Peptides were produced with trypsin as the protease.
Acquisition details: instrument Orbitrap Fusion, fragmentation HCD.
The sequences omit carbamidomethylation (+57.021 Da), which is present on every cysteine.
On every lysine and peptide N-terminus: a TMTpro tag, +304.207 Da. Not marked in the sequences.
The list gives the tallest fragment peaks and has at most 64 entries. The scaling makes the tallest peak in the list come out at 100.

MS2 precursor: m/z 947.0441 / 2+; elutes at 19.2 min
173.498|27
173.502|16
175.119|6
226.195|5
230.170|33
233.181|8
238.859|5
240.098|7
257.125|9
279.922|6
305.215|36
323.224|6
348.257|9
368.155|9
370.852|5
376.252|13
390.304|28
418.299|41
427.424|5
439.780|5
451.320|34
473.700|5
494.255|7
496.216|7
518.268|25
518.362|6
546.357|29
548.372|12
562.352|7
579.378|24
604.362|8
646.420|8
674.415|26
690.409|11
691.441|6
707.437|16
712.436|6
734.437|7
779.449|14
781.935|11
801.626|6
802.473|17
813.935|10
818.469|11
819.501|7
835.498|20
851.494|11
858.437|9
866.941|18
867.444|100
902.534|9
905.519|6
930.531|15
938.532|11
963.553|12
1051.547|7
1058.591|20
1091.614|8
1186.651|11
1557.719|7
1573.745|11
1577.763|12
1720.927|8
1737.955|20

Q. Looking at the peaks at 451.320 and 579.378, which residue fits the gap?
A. Peak-to-peak difference 128.058; matches glutamine (Q), residue mass 128.059.

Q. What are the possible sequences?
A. LQQQQQQQQK
P(correct): 99%

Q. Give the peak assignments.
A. 305.215 -> tag ion | 390.304 -> a1 | 418.299 -> b1 | 451.320 -> y1 | 518.362 -> a2 | 546.357 -> b2 | 562.352 -> y2-NH3 | 579.378 -> y2 | 646.420 -> a3 | 674.415 -> b3 | 690.409 -> y3-NH3 | 707.437 -> y3 | 802.473 -> b4 | 818.469 -> y4-NH3 | 835.498 -> y4 | 902.534 -> a5 | 930.531 -> b5 | 938.532 -> p-NH3 2+ | 963.553 -> y5 | 1058.591 -> b6 | 1091.614 -> y6 | 1186.651 -> b7

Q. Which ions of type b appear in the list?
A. b1, b2, b3, b4, b5, b6 and b7.

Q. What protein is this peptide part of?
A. Zinc finger homeobox 3 (Zfhx3, A0ABK0L407), residues 3399 to 3408; number of other genes with the same peptide: 2.

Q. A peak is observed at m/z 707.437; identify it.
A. m/z 707.437 is labelled y3, which refers to the last 3 residues (QQK), charge 1+.

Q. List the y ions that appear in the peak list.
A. y1, y2, y3, y4, y5 and y6.